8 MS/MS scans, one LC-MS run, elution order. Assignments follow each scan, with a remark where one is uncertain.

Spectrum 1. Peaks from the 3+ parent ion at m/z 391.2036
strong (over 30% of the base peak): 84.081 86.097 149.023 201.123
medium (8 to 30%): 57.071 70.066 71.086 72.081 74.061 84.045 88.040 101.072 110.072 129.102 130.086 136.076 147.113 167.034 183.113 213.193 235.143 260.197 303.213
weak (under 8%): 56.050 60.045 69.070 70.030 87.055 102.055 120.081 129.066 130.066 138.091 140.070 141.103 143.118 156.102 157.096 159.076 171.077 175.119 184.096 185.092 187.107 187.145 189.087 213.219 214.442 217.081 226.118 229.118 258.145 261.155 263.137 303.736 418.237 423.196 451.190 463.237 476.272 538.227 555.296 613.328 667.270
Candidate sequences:
* DLQTTHSEIK [medium, 70%]
* something unlisted [very low, 30%]
Measured neutral mass: 1170.589 Da
Fragment matches: Imm-S = 60.045, y(1)^2+ = 74.061, Imm-E-H2O = 84.045, Imm-K-NH3 = 84.081, Imm-L/I = 86.097, a(1) = 88.040, Imm-Q = 101.072, Imm-E = 102.055, Imm-H = 110.072, y(1)-H2O = 129.102, y(1)-NH3 = 130.086, y(1) = 147.113, a(2) = 201.123, b(2) = 229.118, y(2) = 260.197, y(8)-H2O^2+ = 463.237, y(4) = 476.272, y(5) = 613.328

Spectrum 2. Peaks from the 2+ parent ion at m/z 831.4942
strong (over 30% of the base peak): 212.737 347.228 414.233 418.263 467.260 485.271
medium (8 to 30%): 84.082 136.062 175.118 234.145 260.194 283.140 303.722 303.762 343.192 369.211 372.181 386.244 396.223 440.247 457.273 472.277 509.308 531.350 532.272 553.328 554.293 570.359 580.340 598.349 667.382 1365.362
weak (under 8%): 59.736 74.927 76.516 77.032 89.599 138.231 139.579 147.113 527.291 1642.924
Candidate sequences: no peptide assigned
Measured neutral mass: 1660.974 Da

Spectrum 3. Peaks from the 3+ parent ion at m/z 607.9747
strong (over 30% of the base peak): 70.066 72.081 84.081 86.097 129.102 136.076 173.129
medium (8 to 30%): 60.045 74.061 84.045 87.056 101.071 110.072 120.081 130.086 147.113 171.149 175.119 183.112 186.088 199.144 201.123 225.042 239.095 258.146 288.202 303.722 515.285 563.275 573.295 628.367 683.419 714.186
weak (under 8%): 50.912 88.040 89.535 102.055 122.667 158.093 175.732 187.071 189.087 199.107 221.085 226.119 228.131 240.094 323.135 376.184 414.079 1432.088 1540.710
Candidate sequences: no reliable match
Measured neutral mass: 1820.902 Da

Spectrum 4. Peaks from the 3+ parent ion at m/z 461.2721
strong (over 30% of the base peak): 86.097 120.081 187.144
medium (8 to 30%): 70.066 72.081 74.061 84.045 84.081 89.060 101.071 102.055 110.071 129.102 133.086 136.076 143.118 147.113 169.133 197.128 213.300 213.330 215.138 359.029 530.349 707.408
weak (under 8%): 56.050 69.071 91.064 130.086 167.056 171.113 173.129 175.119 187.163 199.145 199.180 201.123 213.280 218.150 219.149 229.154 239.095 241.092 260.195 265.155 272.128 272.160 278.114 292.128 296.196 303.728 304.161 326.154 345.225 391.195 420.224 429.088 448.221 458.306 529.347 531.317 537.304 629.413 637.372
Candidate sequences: unassigned
Measured neutral mass: 1380.794 Da

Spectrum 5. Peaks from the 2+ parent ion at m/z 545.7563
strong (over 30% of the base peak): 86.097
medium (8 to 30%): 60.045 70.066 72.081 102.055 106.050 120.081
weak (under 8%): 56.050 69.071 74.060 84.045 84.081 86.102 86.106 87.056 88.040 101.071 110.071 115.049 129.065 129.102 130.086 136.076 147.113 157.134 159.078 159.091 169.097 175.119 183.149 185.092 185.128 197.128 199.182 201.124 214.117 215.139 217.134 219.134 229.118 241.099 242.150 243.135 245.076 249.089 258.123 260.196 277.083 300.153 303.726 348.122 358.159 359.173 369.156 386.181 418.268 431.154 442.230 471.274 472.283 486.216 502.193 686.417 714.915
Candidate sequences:
* WAQLEDELS [very low, 25%]
* something unlisted [medium, 75%]
Measured neutral mass: 1089.498 Da
Fragment matches: Imm-S = 60.045, Imm-E-H2O = 84.045, Imm-L/I = 86.097, y(1)-H2O = 88.040, Imm-Q = 101.071, Imm-E = 102.055, y(1) = 106.050, Imm-W = 159.091, y(2)-H2O = 201.124, int LE-CO = 215.139, y(2) = 219.134, int QL = 242.150, int LE = 243.135, int ED = 245.076, b(2) = 258.123, int LED = 358.159, b(3)-NH3 = 369.156, b(3) = 386.181, int AQLE = 442.230, int QLED = 486.216

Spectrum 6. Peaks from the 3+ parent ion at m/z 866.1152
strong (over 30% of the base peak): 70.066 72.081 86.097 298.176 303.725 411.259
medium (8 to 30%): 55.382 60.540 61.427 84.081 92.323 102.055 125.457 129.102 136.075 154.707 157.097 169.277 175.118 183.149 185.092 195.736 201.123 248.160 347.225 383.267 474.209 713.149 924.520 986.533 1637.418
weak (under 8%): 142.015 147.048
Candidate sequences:
* SPLLVGVSDHGNVVTSDAAAMIDVTK [low, 60%]
* something unlisted [low, 40%]
Measured neutral mass: 2595.324 Da
Fragment matches: Imm-P = 70.066, Imm-V = 72.081, Imm-K-NH3 = 84.081, Imm-L/I = 86.097, y(1)-H2O = 129.102, a(2) = 157.097, b(2) = 185.092, int VT = 201.123, y(2) = 248.160, b(3) = 298.176, y(3) = 347.225, a(4) = 383.267, b(4) = 411.259

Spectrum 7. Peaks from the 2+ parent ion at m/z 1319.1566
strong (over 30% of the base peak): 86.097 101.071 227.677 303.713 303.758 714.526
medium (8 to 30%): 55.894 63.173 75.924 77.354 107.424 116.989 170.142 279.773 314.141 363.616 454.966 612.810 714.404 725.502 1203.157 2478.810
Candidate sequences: not identified
Measured neutral mass: 2636.299 Da

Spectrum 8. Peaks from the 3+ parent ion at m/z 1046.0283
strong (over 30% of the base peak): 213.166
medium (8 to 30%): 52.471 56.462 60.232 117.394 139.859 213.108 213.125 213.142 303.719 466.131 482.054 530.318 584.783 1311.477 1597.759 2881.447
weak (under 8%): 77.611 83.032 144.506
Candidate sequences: unknown
Measured neutral mass: 3135.063 Da

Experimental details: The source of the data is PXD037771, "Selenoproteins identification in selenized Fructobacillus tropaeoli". The sample analysed here came from Fructobacillus tropaeoli. The study examines how the lactic acid bacterium Fructobacillus tropaeoli CRL 2034 makes selenoproteins. Cells were grown with 0 or 5 ppm selenium, and their cell-free extracts were separated by size-exclusion chromatography with selenium detection by ICP-MS. The main selenium peak was then digested and analysed by shotgun proteomics. Recorded for this sample: strain: CRL 2034; material: cell-free extract; medium: MRSf; time: 24 h growth; extract: size-exclusion chromatography selenium peak fraction, trypsin digest. Peptides were produced with trypsin as the protease. Fragmentation was carried out by HCD, with Q Exactive HF as the instrument.